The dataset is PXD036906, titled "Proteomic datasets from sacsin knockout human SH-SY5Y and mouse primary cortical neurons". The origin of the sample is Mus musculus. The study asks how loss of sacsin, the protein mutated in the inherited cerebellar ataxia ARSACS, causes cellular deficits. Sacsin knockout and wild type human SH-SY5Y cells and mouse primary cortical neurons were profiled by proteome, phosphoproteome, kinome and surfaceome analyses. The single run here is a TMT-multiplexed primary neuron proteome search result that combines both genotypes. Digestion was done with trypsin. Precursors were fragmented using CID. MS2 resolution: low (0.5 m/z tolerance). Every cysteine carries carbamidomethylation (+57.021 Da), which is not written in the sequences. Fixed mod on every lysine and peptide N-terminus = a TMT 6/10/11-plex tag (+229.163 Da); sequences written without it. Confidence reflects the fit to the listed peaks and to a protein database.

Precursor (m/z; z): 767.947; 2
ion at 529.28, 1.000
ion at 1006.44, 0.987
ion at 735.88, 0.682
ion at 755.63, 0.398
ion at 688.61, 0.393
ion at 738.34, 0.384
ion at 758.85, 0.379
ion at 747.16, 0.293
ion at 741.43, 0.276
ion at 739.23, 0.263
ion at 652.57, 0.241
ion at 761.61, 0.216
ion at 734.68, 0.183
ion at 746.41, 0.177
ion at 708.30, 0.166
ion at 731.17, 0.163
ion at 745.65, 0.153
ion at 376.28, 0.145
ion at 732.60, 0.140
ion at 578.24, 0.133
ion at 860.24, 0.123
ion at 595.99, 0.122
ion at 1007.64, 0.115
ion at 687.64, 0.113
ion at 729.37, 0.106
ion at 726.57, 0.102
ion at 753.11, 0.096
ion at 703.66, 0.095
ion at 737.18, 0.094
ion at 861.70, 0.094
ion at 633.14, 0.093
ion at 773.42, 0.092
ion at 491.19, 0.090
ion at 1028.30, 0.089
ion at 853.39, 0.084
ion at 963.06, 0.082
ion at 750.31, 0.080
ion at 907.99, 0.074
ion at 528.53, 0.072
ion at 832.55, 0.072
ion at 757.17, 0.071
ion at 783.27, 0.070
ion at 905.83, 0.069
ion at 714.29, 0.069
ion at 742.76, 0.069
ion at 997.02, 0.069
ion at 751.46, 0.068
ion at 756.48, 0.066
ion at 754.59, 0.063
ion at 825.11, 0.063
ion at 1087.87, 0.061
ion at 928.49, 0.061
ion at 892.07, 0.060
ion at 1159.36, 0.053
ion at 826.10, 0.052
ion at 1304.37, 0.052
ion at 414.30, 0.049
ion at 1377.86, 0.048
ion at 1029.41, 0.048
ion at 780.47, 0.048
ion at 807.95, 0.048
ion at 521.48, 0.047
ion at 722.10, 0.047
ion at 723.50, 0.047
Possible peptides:
* ALDPEFGTVK: 0.90
Mods: only the fixed ones | Formula: C65[13C]8H117N13[15N]2O20 | Calculated monoisotopic mass: 1533.8808 Da | Cleavages seen: 4 of 9 | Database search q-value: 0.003 | From protein: Dixin (Dixdc1, Q80Y83) | Protein positions: 674-683 | Neutral mass: 1533.879 Da
Peak labels:
m/z 376.28: y1
m/z 780.47: y5
m/z 1006.44: y7
m/z 414.30: b2
m/z 529.28: b3
m/z 755.63: b5
m/z 758.85: precursor-H2O^2
m/z 756.48: b5 iso1
m/z 1007.64: y7 iso1